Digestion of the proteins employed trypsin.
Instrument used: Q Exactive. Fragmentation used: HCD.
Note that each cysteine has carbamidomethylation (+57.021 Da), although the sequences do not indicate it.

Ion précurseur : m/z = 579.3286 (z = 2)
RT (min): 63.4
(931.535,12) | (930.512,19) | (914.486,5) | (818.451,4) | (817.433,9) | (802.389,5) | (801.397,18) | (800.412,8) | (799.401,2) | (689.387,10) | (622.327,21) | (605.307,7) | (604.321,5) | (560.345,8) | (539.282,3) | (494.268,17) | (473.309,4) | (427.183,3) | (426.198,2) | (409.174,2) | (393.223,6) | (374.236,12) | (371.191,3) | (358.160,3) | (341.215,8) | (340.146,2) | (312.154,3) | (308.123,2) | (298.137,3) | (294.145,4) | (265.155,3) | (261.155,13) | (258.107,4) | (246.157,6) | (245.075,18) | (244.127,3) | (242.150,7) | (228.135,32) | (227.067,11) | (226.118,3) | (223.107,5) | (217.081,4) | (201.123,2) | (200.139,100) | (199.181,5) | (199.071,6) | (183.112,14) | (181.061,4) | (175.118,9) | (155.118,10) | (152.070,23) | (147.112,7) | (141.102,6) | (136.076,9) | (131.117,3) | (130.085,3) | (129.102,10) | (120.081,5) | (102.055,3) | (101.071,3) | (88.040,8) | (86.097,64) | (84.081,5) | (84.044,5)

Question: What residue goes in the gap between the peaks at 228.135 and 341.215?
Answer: The spacing comes out at 113.080. That corresponds to leucine or isoleucine (L/I), residue mass 113.084.

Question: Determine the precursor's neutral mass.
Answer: Computed: 1156.643 Da. Method: (m/z − 1.00728) × 2.

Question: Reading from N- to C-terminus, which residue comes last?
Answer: K, lysine.

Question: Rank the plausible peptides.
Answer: NILQESVLNK
Assignment confidence: high

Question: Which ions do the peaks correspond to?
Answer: 147.112 y1, 261.155 y2, 374.236 y3, 473.309 y4, 560.345 y5, 689.387 y6, 817.433 y7, 930.512 y8, 228.135 b2, 341.215 b3, 129.102 y1-18, 130.085 y1-17, 244.127 y2-17, 800.412 y7-17, 200.139 a2, 199.071 ES-18 internal, 217.081 ES internal, 242.150 LQ internal, 258.107 QE internal, 371.191 LQE internal, 84.044 imm E-18, 84.081 imm K-17, 86.097 imm L/I, 101.071 imm Q, 102.055 imm E

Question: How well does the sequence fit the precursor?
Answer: Calculated m/z: 579.3299; error: -2.2 ppm.

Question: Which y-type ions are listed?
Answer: y1, y2, y3, y4, y5, y6, y7 and y8.

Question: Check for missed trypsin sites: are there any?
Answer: No.